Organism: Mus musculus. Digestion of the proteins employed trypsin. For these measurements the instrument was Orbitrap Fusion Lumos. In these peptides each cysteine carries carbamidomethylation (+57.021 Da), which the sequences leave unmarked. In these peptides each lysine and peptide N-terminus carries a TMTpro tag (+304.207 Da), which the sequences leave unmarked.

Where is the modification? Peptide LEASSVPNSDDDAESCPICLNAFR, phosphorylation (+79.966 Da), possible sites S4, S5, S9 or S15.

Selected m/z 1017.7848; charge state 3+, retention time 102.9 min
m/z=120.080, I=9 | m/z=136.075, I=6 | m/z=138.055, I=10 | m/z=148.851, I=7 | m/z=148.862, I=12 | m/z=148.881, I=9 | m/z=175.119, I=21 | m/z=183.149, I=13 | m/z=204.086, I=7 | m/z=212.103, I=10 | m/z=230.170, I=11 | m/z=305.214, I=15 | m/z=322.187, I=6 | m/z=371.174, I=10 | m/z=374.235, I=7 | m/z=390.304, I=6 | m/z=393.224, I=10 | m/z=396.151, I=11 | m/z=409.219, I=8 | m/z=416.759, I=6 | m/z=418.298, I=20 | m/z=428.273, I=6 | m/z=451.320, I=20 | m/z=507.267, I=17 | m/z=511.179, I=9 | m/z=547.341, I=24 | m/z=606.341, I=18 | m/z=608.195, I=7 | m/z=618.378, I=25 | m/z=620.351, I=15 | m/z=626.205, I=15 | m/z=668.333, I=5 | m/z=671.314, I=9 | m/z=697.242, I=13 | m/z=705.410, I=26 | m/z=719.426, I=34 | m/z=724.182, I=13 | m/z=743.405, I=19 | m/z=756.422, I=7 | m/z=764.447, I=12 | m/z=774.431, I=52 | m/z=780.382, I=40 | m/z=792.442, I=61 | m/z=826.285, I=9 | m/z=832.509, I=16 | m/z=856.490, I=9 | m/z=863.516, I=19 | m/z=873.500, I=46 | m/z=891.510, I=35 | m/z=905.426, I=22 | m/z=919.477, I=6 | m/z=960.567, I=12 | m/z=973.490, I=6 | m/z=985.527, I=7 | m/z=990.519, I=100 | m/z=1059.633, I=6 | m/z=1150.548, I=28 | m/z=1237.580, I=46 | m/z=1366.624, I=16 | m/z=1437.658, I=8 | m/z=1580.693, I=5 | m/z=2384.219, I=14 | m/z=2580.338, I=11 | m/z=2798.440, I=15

When tested against b_5+ at 792.442 and b_6+ at 891.510, the placement at S9 holds and the placement at S5 does not. The fragment evidence, b_4+ at 705.410, b_5+ at 792.442 and b_6+ at 891.510, agrees with S9 but not with S4. The evidence from y_10+ at 1237.580, y_11+ at 1366.624 and y_12+ at 1437.658 fits S9 and not S15. The modified site is S9, giving LEASSVPNS[Phospho]DDDAESCPICLNAFR.

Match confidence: 99%
Peaks accounted for:
F immonium: 120.080
y_1+: 175.119
internal-PN: 212.103
cleaved tag: 305.214
y_2+: 322.187
internal-CPI: 371.174
a_1+: 390.304
y_3+: 393.224
b_1+: 418.298
y_4+: 507.267
b_2+: 547.341
b_3+: 618.378
y_5+: 620.351
b_4+: 705.410
internal-PNS[Phospho]DDD: 724.182
a_5+: 764.447
b_5-H2O+: 774.431
y_6+: 780.382
b_5+: 792.442
a_6+: 863.516
b_6-H2O+: 873.500
b_6+: 891.510
y_8-NH3+: 973.490
y_8+: 990.519
y_9+: 1150.548
y_10+: 1237.580
y_11+: 1366.624
y_12+: 1437.658